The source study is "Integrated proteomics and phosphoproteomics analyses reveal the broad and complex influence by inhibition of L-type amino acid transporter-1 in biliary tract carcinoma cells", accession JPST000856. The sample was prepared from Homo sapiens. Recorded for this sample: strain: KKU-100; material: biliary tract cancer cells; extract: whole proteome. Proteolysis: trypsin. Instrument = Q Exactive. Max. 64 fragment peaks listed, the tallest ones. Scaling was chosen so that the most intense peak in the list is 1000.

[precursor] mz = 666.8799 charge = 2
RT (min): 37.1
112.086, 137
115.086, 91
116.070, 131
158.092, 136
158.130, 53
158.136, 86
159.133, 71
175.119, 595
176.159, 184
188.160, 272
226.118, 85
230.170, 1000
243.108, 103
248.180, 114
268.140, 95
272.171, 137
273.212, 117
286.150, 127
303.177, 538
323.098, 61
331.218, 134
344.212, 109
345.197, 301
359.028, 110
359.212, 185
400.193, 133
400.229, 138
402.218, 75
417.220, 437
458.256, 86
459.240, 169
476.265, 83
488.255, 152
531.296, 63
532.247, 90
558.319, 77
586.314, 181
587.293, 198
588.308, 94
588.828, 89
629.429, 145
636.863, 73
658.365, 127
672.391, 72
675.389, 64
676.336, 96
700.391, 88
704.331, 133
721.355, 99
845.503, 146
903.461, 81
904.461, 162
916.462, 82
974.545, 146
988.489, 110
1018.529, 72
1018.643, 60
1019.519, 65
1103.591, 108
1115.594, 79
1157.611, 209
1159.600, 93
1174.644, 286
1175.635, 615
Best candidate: (tmt)-EESEK(tmt)PR (prob. 95%)
Formula: C51[13C]8H99N13[15N]2O19 | Precursor error: +0.1 ppm | Intensity explained: 33% | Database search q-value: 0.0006 | Protein's organism: Homo sapiens
Annotation: 112.09 Imm-R-NH3, 158.09 y1-NH3, 175.12 y1, 230.17 cleaved tag, 272.17 y2, 331.22 a1, 359.21 b1, 488.26 b2, 531.30 b5++, 629.43 y3, 658.37 parent-NH3++, 676.34 a4, 704.33 b4, 845.50 y5, 974.55 y6